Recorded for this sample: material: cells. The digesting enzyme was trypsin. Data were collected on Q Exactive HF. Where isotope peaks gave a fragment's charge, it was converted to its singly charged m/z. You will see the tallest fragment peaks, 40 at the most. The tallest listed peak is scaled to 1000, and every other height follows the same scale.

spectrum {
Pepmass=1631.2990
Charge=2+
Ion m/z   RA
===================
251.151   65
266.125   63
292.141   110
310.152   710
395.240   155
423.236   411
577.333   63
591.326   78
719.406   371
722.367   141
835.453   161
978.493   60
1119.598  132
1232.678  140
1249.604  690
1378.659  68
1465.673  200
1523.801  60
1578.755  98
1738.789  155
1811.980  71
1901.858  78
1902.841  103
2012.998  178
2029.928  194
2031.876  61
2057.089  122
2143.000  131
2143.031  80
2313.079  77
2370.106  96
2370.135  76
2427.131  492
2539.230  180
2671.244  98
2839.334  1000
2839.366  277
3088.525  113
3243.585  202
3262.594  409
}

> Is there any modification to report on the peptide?
Yes, as follows: carbamidomethylation on C17.

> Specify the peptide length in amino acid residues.
The peptide has 33 residues.

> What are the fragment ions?
internal HL at 251.151; b3-H2O at 292.141; b3 at 310.152; a4 at 395.240; b4 at 423.236; y5 at 577.333; b6 at 591.326; y7 at 719.406; b7 at 722.367; b8 at 835.453; y10 at 978.493; b12 at 1119.598; b13 at 1232.678; y13 at 1249.604; y14 at 1378.659; y15 at 1465.673; b16 at 1523.801; y16 at 1578.755; y17 at 1738.789; y18 at 1901.858; b20 at 2012.998; y20 at 2029.928; y21 at 2143.000; y23 at 2313.079; y24 at 2370.135; y25 at 2427.131; y27 at 2671.244; y29 at 2839.366

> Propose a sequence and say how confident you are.
ATHLPAMLGGGLLGAYC[Carbamidomethyl]LSEPSSGSDAASLTTR (confidence 99%)

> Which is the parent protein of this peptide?
Acyl-CoA dehydrogenase (acdA1, A0ABY3YTN0), residues 116 to 148.

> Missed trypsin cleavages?
None present.